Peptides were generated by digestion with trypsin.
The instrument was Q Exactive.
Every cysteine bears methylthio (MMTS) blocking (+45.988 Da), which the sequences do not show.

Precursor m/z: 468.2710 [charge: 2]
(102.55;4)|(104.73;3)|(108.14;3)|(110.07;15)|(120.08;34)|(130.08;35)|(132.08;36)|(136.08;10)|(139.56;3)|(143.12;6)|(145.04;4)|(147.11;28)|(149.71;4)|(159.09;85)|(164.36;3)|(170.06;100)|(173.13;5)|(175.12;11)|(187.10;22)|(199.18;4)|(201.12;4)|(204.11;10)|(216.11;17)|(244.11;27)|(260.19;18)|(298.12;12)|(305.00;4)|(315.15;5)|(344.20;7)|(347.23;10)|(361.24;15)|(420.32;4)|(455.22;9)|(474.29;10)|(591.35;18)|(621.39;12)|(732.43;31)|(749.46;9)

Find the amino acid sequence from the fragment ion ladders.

The 2+ precursor ion, m/z 468.2710, has neutral mass 934.527 Da.

Stepping through the y ions from the C-terminus, beginning from water plus a proton (19.018):
y1 147.11: +128.09 = K
y2 260.19: +113.08 = L/I
y3 361.24: +101.05 = T
y5 621.39: +260.15 = possibly F + L/I (order not shown)
y6 749.46: +128.07 = Q
How far from the last y ion to MH+? 186.07 = W

The steps fix WQ(260.15 Da)TLK, where a mass stands for residues that they leave open. L is written for L/I.

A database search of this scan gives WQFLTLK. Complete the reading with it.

260.15 Da is FL, whose residues add up to 260.152.
Its calculated mass is 934.528 Da, and the precursor gives 934.527.

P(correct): 0.99
Peak assignments: 147.11 is y1 | 260.19 is y2 | 361.24 is y3 | 621.39 is y5 | 749.46 is y6 | 315.15 is b2 | 732.43 is y6-NH3 | 298.12 is b2-NH3 | 120.08 is Imm-F | 159.09 is Imm-W